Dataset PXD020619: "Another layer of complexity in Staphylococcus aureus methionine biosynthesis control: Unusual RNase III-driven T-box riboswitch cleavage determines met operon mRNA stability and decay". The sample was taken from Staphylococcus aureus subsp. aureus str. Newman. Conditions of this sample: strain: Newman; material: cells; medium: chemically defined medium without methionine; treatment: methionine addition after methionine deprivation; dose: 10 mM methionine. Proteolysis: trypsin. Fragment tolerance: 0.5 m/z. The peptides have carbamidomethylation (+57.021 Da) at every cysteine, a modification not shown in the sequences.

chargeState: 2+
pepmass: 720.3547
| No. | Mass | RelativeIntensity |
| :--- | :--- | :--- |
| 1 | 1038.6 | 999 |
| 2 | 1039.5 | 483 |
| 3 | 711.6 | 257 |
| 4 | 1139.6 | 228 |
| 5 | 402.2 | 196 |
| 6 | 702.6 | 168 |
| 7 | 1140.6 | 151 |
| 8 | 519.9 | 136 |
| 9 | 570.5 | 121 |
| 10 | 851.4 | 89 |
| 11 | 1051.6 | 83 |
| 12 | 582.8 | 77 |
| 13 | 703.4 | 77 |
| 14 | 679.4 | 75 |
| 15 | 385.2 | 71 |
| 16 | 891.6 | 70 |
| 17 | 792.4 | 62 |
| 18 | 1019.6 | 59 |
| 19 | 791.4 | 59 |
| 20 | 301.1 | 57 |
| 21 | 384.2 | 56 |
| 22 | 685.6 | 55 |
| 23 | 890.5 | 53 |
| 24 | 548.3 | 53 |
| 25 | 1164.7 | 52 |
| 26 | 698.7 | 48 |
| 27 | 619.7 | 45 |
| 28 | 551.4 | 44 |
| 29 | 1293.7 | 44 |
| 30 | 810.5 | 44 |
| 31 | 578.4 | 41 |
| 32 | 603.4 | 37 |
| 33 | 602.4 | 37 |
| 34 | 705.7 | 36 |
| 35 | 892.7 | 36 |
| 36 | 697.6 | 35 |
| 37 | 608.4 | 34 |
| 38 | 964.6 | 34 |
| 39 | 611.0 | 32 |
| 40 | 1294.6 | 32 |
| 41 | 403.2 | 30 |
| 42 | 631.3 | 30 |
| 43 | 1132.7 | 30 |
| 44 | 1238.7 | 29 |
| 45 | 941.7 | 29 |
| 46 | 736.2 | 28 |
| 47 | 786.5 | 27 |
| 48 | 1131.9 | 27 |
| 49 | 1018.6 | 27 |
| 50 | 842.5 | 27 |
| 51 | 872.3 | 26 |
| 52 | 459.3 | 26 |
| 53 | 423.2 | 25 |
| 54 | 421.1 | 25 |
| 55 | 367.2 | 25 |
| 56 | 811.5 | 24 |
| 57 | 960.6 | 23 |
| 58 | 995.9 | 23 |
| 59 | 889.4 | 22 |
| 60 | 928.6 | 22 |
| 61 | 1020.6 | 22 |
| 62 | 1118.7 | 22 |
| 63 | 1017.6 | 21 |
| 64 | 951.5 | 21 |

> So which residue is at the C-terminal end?
Lysine, i.e. K.

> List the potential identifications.
SNVTPMMQQYLK 0.99

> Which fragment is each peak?
b3 at 301.1; b4-H2O at 384.2; b4-NH3 at 385.2; b4 at 402.2; b4 iso1 at 403.2; y3 at 423.2; y8++ at 519.9; y4 at 551.4; y9++ at 570.5; y5 at 679.4; prec-H2O++ at 711.6; y6-H2O at 792.4; y6 at 810.5; y6 iso1 at 811.5; b8-NH3 at 872.3; b8 at 889.4; b9 at 1017.6; y8 at 1038.6; y8 iso1 at 1039.5; y9 at 1139.6; y9 iso1 at 1140.6; y10 at 1238.7; b11 at 1293.7; b11 iso1 at 1294.6

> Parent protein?
DNA mismatch repair protein MutS (mutS, A6QGJ4), residues 2 to 13.

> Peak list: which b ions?
b3, b4, b8, b9 and b11.